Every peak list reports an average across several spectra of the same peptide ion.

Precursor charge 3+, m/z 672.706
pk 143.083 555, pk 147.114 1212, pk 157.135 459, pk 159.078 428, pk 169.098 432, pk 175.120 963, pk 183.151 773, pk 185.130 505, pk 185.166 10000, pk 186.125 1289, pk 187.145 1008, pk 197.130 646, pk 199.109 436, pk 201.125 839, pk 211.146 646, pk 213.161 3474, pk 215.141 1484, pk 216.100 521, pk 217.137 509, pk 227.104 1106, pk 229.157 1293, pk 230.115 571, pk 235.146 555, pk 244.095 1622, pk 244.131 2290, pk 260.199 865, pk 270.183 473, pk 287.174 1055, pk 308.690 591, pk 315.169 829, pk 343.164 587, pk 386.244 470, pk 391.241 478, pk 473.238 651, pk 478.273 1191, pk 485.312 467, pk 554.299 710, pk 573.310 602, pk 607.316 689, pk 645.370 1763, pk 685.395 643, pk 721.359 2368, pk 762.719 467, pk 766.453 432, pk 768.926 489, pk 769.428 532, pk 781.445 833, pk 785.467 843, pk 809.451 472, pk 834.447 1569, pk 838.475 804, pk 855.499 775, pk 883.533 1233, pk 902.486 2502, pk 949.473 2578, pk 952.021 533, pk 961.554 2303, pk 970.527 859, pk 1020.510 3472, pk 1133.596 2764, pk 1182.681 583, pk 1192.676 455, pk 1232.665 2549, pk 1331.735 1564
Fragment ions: 147.114 (y1 +K) | 260.199 (y2 +L) | 391.241 (y3 +M) | 478.273 (y4 +S) | 607.316 (y5 +E) | 721.359 (y6 +N) | 834.447 (y7 +I) | 949.473 (y8 +D) | 1020.510 (y9 +A) | 1133.596 (y10 +L) | 1232.665 (y11 +V) | 1331.735 (y12 +V) | 809.451 (y15^2+ +TGK) | 902.486 (y17^2+ +GE) | 952.021 (y18^2+ +V) | 213.161 (b2 +LV) | 270.183 (b3 +G) | 685.395 (b7) | 883.533 (b9 +VV) | 1182.681 (b12 +LAD) | 766.453 (b8-H2O) | 185.166 (a2) | 157.135 (int(LA-CO)) | 159.078 (int(TG)) | 185.130 (int(LA)) | 186.125 (int(GK)) | 216.100 (int(NE-CO)) | 244.095 (int(NE)) | 287.174 (int(TGK)) | 343.164 (int(DIN)) | 386.244 (int(TGKV))
Proposed peptide: LVGETGKVVLADINESMLK (99%)
Modifications: none
Molecular formula: C88H154N22O29S
Explained intensity: 63%
From protein: Ubiquinone/menaquinone biosynthesis C-methyltransferase UbiE (ubiE, P0A887)
Protein positions: 84-102
Order not fixed by the main ion series: T5-K7

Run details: Material from Escherichia coli was analysed. Fragmentation method: HCD.